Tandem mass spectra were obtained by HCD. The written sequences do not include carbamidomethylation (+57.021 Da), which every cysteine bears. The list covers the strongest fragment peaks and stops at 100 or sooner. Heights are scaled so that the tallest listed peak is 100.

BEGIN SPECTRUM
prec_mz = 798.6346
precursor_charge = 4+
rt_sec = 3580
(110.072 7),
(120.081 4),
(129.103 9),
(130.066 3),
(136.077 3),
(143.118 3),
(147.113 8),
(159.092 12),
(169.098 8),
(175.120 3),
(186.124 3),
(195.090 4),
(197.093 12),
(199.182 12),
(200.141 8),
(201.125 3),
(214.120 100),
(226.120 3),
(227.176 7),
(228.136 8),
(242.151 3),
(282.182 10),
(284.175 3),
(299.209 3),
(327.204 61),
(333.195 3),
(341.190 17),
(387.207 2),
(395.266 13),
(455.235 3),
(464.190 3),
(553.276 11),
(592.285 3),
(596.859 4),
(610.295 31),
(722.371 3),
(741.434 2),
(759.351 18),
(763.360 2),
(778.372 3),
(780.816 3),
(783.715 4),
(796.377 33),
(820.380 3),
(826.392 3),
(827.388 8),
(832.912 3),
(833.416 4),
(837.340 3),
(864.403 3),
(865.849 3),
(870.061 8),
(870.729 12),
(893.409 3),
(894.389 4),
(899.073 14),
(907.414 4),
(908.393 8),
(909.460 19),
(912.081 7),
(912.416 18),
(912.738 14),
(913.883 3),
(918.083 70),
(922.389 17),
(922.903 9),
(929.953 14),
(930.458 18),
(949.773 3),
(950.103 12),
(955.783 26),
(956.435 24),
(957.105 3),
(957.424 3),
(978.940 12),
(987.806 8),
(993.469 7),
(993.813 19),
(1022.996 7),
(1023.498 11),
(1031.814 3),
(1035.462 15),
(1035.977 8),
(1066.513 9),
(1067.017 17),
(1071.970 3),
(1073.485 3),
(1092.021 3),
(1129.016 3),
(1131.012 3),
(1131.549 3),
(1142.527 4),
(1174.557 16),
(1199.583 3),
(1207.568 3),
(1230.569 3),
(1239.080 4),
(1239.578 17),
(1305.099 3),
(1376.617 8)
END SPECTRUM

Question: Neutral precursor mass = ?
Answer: From (m/z − 1.00728) × 4 we get 3190.509 Da.

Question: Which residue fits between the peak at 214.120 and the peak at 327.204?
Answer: A gap of 113.084 fits leucine or isoleucine (L/I), residue mass 113.084.

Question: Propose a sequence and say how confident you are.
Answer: {"VNLLGSMESESWGHRGEENGLLWGPDGHK": "99%"}

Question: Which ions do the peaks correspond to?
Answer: 147.113 (y1), 284.175 (y2), 341.190 (y3), 553.276 (y5), 610.295 (y6), 796.377 (y7), 909.460 (y8), 455.235 (y8++), 832.912 (y15++), 929.953 (y17++), 1022.996 (y18++), 1066.513 (y19++), 1174.557 (y21++), 1239.080 (y22++), 826.392 (y22+++), 870.061 (y23+++), 899.073 (y24+++), 1376.617 (y25++), 918.083 (y25+++), 955.783 (y26+++), 993.469 (y27+++), 214.120 (b2), 327.204 (b3), 129.103 (y1-H2O), 592.285 (y6-H2O), 778.372 (y7-H2O), 1230.569 (y22-NH3++), 197.093 (b2-NH3), 186.124 (a2), 299.209 (a3), 195.090 (int. GH), 199.182 (int. LL-CO), 200.141 (int. NL-CO), 227.176 (int. LL), 228.136 (int. NL), 110.072 (H immonium), 159.092 (W immonium), 833.416 (y15++ isotope), 930.458 (y17++ isotope), 1023.498 (y18++ isotope), 1067.017 (y19++ isotope)

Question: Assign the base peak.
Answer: The m/z 214.120 peak is b2, meaning the first 2 residues (VN), charge 1+.